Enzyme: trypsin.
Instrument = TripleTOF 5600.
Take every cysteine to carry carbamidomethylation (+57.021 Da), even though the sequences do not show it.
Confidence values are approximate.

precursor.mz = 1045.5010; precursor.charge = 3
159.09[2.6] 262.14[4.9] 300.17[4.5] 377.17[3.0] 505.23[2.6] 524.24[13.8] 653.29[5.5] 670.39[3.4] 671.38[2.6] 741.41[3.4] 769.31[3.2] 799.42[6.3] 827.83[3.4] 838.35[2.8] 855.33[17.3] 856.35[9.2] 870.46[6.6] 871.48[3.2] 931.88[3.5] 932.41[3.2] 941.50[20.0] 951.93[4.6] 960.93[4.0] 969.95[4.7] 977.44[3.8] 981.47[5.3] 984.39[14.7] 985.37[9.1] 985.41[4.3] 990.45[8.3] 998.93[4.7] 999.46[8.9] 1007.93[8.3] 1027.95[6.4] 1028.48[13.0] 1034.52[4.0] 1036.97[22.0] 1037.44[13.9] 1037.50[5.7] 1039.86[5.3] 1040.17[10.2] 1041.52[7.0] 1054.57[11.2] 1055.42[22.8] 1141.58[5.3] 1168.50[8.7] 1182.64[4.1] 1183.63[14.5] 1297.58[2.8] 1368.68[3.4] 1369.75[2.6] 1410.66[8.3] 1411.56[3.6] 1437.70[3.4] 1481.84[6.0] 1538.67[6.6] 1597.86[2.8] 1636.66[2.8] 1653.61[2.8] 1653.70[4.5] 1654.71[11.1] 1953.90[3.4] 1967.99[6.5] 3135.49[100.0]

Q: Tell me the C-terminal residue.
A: K (lysine).

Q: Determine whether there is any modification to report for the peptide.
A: No, none to report.

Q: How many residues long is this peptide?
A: Peptide length = 27 residues.

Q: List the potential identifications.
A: KIEEAVEAAIQWLDQNQLAESDEFDDK
Probability correct: 0.99

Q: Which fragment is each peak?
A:
  1055.42 y9
  941.50 b9
  855.33 y7
  984.39 y8
  524.24 y4
  1054.57 b10
  1168.50 y10
  870.46 b8
  1538.67 y13
  799.42 b7
  262.14 y2
  1653.70 y14
  1182.64 b11
  741.41 b13²⁺
  670.39 b6
  377.17 y3
  1636.66 y14-NH3
  159.09 immonium W

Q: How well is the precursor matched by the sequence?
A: The expected m/z is 1045.4982, making the error +2.7 ppm.

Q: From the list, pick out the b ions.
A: b6, b7, b8, b9, b10, b11 and b13.